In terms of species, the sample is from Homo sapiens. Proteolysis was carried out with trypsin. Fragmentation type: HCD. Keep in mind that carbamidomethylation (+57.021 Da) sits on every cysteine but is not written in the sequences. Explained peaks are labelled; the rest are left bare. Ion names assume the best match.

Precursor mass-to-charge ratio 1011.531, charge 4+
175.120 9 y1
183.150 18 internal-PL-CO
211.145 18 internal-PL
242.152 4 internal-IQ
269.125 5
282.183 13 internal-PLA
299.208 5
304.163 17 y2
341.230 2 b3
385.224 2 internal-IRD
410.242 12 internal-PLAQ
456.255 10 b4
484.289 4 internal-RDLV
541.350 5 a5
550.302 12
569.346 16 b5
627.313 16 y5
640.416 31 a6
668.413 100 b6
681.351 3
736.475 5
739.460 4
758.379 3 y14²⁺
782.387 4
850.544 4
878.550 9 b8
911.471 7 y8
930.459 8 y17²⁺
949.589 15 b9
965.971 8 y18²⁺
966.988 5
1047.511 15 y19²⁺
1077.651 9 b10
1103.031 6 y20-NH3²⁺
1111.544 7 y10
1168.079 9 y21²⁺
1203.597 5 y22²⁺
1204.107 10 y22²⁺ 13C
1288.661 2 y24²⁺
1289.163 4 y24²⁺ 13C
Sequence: AIRDLVPLAQGTMTGLAIQYAMNVAFSVAEGARPPEER, 99%
Modifications: none
Theoretical neutral mass: 4042.0768 Da
Intensity explained: 90%
Cleavages seen: 19 of 37
Source protein: Matrilin-4 (MATN4, O95460)
Protein's organism: Homo sapiens
Residues whose order the peaks leave open: A1-R3, P7-L8, G11-T14, G15-L16, I18-Q19, M22-V24, A25-V28, A29-E30, G31-R33, P34-E36